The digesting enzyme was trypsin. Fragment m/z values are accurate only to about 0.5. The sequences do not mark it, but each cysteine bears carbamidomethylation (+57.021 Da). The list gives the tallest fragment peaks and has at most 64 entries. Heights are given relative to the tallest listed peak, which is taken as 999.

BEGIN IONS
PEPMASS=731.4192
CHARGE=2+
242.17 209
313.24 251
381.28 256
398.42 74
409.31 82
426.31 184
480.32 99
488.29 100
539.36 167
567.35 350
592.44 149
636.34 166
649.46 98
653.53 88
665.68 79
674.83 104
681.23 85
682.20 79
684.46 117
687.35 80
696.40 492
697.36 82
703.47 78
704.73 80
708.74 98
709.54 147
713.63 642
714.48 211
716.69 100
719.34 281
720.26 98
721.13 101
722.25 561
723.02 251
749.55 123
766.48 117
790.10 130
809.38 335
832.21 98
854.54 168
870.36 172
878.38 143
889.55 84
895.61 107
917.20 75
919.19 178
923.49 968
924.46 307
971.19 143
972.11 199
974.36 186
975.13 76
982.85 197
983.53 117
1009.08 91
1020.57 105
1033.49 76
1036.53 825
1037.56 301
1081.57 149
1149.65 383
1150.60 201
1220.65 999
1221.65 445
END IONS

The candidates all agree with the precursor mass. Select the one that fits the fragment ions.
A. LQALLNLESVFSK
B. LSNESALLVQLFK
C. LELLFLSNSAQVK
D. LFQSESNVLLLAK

A

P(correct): 0.99
What each peak is:
  242.17 b2
  313.24 b3
  381.28 y3
  398.42 a4
  409.31 b4-NH3
  426.31 b4
  480.32 y4
  539.36 b5
  567.35 y5
  636.34 b6-NH3
  653.53 b6
  696.40 y6
  697.36 y6 M+1
  722.25 parent-H2O^2+
  749.55 b7-NH3
  766.48 b7
  809.38 y7
  895.61 b8
  923.49 y8
  924.46 y8 M+1
  1036.53 y9
  1037.56 y9 M+1
  1081.57 b10
  1149.65 y10
  1150.60 y10 M+1
  1220.65 y11
  1221.65 y11 M+1